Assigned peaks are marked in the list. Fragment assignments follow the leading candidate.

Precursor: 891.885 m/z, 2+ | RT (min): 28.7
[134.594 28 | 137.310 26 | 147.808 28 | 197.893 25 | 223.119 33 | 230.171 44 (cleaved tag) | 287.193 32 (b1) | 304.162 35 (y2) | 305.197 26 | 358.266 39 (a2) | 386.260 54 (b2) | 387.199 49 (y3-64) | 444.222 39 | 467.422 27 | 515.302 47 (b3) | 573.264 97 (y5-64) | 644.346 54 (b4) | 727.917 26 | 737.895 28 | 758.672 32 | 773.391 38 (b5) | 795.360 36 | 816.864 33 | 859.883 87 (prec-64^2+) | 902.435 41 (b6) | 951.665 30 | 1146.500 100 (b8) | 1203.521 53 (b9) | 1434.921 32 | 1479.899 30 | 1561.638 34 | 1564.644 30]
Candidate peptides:
- [TMT6plex]-GVEEEEEDGEM[Oxidation]RE (confidence 99%)
Modified residues: a TMT 6/10/11-plex tag on the N-terminus and oxidation on M11
Chemical formula: C67[13C]4H112N17[15N]O33S
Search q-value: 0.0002
Source protein: Small nuclear ribonucleoprotein F (Snrpf, P62307)
Measured neutral mass: 1781.755 Da
Residues the ladder does not order: E7-D8, E10-M11, R12-E13

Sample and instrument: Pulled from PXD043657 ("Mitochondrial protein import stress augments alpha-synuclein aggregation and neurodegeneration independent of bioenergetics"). The sample was obtained from Mus musculus. Conditions of this sample: material: spinal cord, Triton X-100 insoluble fraction; extract: 0.5% Triton X-100 insoluble fraction. Peptides were generated by digestion with trypsin. For these measurements the instrument was Orbitrap Fusion Lumos.